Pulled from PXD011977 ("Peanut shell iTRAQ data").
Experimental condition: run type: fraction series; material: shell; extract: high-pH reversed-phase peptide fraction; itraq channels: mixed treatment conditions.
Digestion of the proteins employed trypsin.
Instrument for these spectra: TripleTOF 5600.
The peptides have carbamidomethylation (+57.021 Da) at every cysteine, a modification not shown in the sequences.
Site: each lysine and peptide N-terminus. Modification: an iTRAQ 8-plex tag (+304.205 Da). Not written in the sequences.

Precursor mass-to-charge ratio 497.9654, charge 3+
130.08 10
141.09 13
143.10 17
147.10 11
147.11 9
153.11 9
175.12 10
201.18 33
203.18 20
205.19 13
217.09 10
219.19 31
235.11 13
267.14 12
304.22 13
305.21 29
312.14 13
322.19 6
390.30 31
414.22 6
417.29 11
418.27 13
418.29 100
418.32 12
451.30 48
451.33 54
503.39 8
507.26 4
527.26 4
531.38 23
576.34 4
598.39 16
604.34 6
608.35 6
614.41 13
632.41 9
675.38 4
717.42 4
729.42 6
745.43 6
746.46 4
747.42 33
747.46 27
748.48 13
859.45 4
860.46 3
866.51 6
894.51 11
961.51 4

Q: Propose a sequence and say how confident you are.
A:
  ILTDFFK (confidence 0.99)

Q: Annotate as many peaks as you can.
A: 305.21 (whole tag), 390.30 (a1), 418.29 (b1), 451.33 (y1), 503.39 (a2), 531.38 (b2), 598.39 (y2), 614.41 (b3-H2O), 632.41 (b3), 729.42 (b4-H2O), 745.43 (y3), 747.46 (b4), 860.46 (y4), 866.51 (a5), 894.51 (b5), 961.51 (y5)

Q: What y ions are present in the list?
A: y1, y2, y3, y4 and y5.

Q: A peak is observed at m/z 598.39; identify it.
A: The ion y2 accounts for m/z 598.39: the last 2 residues (FK), charge 1+.